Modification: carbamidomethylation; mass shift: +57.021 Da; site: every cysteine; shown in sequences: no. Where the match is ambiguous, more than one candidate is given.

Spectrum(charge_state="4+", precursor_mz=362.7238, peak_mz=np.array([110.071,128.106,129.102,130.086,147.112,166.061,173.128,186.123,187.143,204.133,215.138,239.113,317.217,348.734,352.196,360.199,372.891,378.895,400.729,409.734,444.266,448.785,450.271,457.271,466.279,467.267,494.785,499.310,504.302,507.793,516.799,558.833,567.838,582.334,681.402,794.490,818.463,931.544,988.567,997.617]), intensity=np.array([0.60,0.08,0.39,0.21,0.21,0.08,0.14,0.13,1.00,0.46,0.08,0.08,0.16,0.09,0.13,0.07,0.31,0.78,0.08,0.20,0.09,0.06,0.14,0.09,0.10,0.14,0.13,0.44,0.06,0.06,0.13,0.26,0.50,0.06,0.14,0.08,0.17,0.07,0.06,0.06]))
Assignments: y1 (147.112) | y2 (204.133) | y3 (317.217) | y9++ (448.785) | y10 (997.617) | y10++ (499.310) | y11++ (567.838) | y11+++ (378.895) | y13+++ (450.271) | b9++ (467.267) | b10++ (516.799) | y1-H2O (129.102) | y1-NH3 (130.086) | y2-H2O (186.123) | y11-H2O++ (558.833) | b10-H2O++ (507.793) | a2 (173.128) | int TI-CO (187.143) | int TI (215.138) | int HT (239.113) | int TIH (352.196) | imm. H (110.071)
Shortlist:
1. VTIHTARPGVVIGK (0.99)
PTMs: none
Formula: C65H114N20O17
Calculated monoisotopic mass: 1446.8671 Da
Share of listed intensity explained: 76%
Bonds covered: 9 of 13

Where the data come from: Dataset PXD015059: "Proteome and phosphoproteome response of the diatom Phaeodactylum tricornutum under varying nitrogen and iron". Proteins were digested with trypsin. Instrument = LTQ Orbitrap Velos.